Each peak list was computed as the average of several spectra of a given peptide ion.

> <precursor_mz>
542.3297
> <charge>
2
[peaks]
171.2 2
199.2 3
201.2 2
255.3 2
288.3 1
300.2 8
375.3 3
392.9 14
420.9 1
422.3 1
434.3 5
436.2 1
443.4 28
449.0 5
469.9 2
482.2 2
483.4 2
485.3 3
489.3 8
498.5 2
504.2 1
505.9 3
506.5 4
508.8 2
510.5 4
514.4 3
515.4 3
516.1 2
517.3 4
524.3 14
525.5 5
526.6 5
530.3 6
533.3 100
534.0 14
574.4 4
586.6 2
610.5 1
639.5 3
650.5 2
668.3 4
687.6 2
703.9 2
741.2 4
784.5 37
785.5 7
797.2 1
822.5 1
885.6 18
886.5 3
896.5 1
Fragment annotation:
517.3 → y_4
574.4 → y_5 +G
784.5 → y_7 +PL
392.9 → y_7 2+
885.6 → y_8 +T
443.4 → y_8 2+
199.2 → b_2 +VV
300.2 → b_3 +T
510.5 → b_5 +PL
668.3 → b_7 +GT
650.5 → b_7-H2O
533.3 → p-H2O 2+
785.5 → y_7 iso1
886.5 → y_8 iso1
Putative IDs:
1. VVTPLGTQLR, probability 0.99
Molecular formula: C48H86N14O14
Bond coverage: 5 of 9
From protein: Beige protein homolog 1 (lvs1, Q7LKZ7)
Organism: Schizosaccharomyces pombe

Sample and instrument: The material is from Schizosaccharomyces pombe. Precursor fragmentation: CID. Fragment masses are of low resolution, good to about 0.5 m/z.